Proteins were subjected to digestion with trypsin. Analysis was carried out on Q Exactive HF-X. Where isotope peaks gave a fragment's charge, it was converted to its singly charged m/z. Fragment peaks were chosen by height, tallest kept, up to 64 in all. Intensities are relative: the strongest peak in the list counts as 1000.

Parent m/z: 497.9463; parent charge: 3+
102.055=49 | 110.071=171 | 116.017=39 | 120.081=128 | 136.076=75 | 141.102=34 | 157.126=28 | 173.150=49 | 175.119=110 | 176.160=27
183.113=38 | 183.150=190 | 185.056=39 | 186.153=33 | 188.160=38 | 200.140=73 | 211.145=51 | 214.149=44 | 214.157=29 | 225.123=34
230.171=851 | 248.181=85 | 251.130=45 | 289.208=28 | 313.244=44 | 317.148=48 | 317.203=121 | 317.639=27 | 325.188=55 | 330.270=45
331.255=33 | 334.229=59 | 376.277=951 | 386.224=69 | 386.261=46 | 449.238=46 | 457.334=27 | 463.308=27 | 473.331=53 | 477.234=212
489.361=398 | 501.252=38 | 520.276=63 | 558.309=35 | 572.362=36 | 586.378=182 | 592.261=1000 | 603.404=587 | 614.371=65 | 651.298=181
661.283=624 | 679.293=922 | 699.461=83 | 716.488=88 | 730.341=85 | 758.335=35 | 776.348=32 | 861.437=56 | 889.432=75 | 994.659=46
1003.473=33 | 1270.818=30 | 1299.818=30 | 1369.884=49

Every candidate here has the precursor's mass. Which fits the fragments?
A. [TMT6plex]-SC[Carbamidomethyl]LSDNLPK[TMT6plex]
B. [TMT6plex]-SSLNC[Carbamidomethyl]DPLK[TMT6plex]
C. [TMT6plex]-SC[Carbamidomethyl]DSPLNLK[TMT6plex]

C ([TMT6plex]-SC[Carbamidomethyl]DSPLNLK[TMT6plex]). b and y ions matched in the spectrum: 4 for A, 4 for B and 11 for C.

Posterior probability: 99%
Annotated peaks: internal-PL-28 = 183.150; internal-PL = 211.145; whole tag = 230.171; a1 = 289.208; b1 = 317.203; internal-PLN = 325.188; y1 = 376.277; a2 = 449.238; b2 = 477.234; y2 = 489.361; y3-17 = 586.378; b3 = 592.261; y3 = 603.404; a4 = 651.298; b4-18 = 661.283; b4 = 679.293; y4-17 = 699.461; y4 = 716.488; b5-18 = 758.335; b5 = 776.348; a6 = 861.437; b6 = 889.432; b7 = 1003.473